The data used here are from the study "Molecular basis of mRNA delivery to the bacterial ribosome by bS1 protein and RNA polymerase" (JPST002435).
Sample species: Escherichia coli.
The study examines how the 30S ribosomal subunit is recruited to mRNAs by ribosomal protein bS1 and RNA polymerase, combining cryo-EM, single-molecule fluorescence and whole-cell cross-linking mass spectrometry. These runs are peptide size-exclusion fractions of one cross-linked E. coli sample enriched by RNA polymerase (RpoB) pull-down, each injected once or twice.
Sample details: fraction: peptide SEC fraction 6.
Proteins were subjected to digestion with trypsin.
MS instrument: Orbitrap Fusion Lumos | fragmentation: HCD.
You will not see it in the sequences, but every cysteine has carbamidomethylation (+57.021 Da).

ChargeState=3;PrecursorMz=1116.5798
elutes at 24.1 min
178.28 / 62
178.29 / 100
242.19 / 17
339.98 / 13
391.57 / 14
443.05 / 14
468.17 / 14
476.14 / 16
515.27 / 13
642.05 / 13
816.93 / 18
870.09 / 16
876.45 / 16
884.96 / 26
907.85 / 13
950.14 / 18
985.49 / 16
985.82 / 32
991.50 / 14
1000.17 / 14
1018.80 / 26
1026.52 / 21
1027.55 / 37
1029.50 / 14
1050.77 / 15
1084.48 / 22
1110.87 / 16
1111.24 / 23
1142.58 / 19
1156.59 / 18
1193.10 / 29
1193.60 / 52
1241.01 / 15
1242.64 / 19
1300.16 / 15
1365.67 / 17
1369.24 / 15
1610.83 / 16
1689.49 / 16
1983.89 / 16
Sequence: KLYTLMNVYVAAPDHPIHQEPEPLSEVTR
How sure: strong, 90%
Elemental formula: C151H235N39O45S
Calculated mass: 3346.7020 Da
Bonds covered: 7 of 28
Protein: HTH-type transcriptional regulator YhaJ (yhaJ, P67661)
Location: 166-194
Protein's organism: Escherichia coli
Precursor neutral mass: 3346.718 Da
Residues whose order the peaks leave open: K1-L2, Y3-N7, Y9-A11, A12-D14, H15-Q19, P21-R29
Fragment ions:
242.19 → b2
884.96 → y15^2
1026.52 → y18^2
1027.55 → y9
1156.59 → y10
1193.10 → y21^2
1193.60 → y21^2 iso1
1242.64 → y22^2